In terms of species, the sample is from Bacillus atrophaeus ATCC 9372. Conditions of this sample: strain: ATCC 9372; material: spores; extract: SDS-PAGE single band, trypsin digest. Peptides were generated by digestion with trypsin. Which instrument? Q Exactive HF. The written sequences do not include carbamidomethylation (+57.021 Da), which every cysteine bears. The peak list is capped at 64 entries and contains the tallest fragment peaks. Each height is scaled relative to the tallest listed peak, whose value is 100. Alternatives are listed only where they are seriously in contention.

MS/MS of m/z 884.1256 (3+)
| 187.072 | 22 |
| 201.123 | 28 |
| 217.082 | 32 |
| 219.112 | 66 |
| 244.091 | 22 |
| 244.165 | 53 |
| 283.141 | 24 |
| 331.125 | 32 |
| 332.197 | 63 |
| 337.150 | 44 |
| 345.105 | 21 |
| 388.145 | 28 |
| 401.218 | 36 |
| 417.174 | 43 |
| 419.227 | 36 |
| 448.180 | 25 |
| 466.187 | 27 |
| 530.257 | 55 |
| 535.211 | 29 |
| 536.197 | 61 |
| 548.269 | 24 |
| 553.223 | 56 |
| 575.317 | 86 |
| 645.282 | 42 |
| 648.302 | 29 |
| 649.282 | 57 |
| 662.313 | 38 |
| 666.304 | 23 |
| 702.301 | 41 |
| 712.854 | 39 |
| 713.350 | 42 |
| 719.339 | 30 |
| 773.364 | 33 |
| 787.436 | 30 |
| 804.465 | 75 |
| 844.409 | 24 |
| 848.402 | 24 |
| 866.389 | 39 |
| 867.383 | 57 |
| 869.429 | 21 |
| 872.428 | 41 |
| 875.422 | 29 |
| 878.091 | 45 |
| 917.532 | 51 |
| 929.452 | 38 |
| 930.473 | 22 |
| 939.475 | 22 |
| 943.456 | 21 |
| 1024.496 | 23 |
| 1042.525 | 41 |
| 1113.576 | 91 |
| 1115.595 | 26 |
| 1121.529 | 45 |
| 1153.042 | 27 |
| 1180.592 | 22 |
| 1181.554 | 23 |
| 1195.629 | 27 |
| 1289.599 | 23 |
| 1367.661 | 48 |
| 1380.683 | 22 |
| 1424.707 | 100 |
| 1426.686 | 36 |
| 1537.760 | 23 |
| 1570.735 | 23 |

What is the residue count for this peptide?
25 amino acid residues.

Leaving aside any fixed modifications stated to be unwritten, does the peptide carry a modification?
Negative.

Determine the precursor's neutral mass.
It is 2649.355 Da, since (m/z − 1.00728) × 3 gives that value.

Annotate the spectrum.
- y2 +PK, 244.165
- y5 +PFS, 575.317
- y7 +TK, 804.465
- y8 +I, 917.532
- y10 +DY, 1195.629
- y12 +GD, 1367.661
- y13 +G, 1424.707
- y13 2+, 712.854
- y14 +I, 1537.760
- b2 +GE, 187.072
- b7, 773.364
- b8 +V, 872.428
- b9 +G, 929.452
- b10 +L, 1042.525
- b11 +A, 1113.576
- b16, 1570.735
- y7-NH3, 787.436
- int(GGDD), 345.105
- y13 2+ isotope, 713.350

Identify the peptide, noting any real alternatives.
GEETDKIVGLAIGGDDYITKPFSPK (99%)

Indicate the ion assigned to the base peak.
At m/z 1424.707 the ion is y13, which denotes the last 13 residues (GGDDYITKPFSPK), charge 1+.

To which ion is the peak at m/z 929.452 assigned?
Ion b9 is the peak at m/z 929.452: the first 9 residues (GEETDKIVG), charge 1+.

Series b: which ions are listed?
b2, b7, b8, b9, b10, b11 and b16.

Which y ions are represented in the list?
y2, y5, y7, y8, y10, y12, y13 and y14.